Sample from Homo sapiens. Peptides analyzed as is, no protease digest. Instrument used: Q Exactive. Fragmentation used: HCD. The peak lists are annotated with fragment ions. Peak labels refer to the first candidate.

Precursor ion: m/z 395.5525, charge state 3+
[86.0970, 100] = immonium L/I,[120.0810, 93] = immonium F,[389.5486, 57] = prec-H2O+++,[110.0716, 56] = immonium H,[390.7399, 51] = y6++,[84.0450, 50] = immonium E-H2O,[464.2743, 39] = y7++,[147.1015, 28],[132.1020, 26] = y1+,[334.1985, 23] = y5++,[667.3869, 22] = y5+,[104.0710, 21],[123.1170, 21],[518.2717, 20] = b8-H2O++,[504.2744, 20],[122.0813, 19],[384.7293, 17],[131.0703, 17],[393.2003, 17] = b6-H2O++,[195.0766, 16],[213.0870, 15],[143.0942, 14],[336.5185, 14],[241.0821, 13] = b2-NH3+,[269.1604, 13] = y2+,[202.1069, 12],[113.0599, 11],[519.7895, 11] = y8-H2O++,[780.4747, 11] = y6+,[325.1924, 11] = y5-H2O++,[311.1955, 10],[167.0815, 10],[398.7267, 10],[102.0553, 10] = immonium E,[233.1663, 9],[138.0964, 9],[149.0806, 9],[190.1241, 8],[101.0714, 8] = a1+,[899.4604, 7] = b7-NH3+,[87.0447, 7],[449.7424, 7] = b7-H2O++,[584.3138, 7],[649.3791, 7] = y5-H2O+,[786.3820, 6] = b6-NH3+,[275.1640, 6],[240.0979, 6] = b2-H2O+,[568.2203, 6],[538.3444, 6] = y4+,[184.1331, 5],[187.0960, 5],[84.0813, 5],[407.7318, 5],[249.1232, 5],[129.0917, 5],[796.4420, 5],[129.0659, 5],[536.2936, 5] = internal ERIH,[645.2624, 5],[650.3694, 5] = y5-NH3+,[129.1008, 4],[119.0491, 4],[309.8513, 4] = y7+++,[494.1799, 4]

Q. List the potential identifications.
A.
* QEFLERIHL	secure, 99%